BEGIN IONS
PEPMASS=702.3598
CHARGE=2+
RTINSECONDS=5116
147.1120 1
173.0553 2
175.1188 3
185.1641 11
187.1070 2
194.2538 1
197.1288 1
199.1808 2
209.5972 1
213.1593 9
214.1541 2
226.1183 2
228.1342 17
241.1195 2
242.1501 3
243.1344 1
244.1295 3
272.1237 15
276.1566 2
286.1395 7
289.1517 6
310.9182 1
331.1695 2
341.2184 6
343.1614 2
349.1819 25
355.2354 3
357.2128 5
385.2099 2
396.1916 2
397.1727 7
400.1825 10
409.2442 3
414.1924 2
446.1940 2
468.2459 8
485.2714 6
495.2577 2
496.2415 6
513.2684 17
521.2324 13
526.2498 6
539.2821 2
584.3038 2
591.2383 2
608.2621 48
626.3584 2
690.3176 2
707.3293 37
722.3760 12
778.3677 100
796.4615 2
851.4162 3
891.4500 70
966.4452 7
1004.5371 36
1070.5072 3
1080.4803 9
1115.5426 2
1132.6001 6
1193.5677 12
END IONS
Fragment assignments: 175.1188: y1 +R, 349.1819: y3 +SS, 521.2324: y5 +GD, 608.2621: y6 +S, 707.3293: y7 +V, 778.3677: y8 +A, 891.4500: y9 +I, 1004.5371: y10 +L, 1132.6001: y11 +Q, 173.0553: b2 +GD, 272.1237: b3 +V, 400.1825: b4 +Q, 513.2684: b5 +L, 626.3584: b6 +I, 796.4615: b8 +AV, 331.1695: y3-H2O, 446.1940: y4-H2O, 591.2383: y6-NH3, 495.2577: b5-H2O, 496.2415: b5-NH3, 244.1295: a3, 485.2714: a5, 187.1070: int(VS), 214.1541: int(QL-CO), 228.1342: int(VQ), 242.1501: int(QL), 341.2184: int(VQL), 343.1614: int(DVQ), 355.2354: int(QLI)
ID: GDVQLIAVSGDSSR [0.99]
Modifications: none; Monoisotopic mass: 1402.7052 Da; Protein: Thiol:disulfide interchange protein (B9G79_04535, A0A1Z3N608); Organism: Bdellovibrio bacteriovorus; Residues whose order the peaks leave open: G1-D2, G10-D11

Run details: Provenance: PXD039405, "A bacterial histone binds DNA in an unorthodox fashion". Experimental condition: organism: Bdellovibrio bacteriovorus; material: cells; extract: whole cell extract; method: Q Exactive, HCD, 120 min gradient. The proteins had been digested by trypsin. Note that fragmentation was by HCD.